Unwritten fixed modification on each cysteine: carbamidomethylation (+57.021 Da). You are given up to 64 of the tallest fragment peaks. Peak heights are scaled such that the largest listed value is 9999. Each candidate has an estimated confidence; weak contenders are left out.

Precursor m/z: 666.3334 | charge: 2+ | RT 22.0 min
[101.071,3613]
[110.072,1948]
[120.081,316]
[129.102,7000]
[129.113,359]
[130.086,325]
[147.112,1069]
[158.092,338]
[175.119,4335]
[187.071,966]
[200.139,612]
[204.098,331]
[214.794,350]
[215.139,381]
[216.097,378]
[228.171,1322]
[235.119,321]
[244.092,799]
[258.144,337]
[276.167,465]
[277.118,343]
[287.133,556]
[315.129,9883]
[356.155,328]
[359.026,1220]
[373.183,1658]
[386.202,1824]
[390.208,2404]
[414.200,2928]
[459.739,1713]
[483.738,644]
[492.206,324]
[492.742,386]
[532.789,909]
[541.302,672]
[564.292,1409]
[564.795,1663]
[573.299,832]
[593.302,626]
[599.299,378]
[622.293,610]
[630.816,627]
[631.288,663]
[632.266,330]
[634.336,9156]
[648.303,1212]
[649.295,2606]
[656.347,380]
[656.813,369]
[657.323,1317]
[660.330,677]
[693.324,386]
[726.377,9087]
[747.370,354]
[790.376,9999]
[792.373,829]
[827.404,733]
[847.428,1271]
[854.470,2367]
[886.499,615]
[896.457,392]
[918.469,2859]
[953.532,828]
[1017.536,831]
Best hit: ADQVKPEELM[+15.9949]R
Posterior probability: 0.99
PTMs: oxidation on M10 | Monoisotopic mass: 1330.6551 Da | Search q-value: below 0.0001 | Residues the ladder does not order: E7-M10
What each peak is:
101.071,imm Q
129.113,imm R
158.092,y1-NH3
175.119,y1
187.071,b2
287.133,a3
315.129,b3
386.202,a4
414.200,b4
459.739,y7^2
541.302,y9-CH4SO^2
564.795,y9-NH3^2
573.299,y9^2
630.816,y10^2
634.336,parent-CH4SO^2
657.323,parent-H2O^2
693.324,y5
726.377,y6-CH4SO
790.376,y6
854.470,y7-CH4SO
918.469,y7
1017.536,y8

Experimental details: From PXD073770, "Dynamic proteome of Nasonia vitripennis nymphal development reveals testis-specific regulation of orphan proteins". Sample species: Nasonia vitripennis. Protease for the digest: trypsin. Spectrometer: Q Exactive HF.